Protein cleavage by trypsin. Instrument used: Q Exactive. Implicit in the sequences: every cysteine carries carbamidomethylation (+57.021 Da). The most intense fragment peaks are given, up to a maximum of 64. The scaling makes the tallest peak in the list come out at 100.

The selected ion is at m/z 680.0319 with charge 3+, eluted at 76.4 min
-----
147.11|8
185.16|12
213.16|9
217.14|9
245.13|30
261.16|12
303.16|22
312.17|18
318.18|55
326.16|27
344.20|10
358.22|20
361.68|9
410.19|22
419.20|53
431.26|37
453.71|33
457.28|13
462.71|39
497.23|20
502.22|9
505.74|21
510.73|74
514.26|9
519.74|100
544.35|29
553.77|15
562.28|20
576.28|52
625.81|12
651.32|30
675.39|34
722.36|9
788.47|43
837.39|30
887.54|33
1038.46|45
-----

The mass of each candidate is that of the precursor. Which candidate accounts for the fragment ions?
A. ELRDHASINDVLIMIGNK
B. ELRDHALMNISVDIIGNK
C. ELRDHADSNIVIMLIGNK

The answer is ELRDHADSNIVIMLIGNK, option C. Compare the matched b and y ions: 14 for A, 10 for B and 20 for C.

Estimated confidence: 0.99
Peak annotations:
y1	147.11
internal IV-CO	185.16
internal IV	213.16
internal IM-CO	217.14
internal IM	245.13
y2	261.16
y3	318.18
b5^2+	326.16
internal VIM	344.20
internal IML	358.22
b6^2+	361.68
b7-H2O^2+	410.19
b7^2+	419.20
y4	431.26
b8-H2O^2+	453.71
internal IVIM	457.28
b8^2+	462.71
b9-H2O^2+	510.73
b4	514.26
b9^2+	519.74
y5	544.35
b10^2+	576.28
b11^2+	625.81
b5	651.32
y6	675.39
b6	722.36
y7	788.47
b7	837.39
y8	887.54
b9	1038.46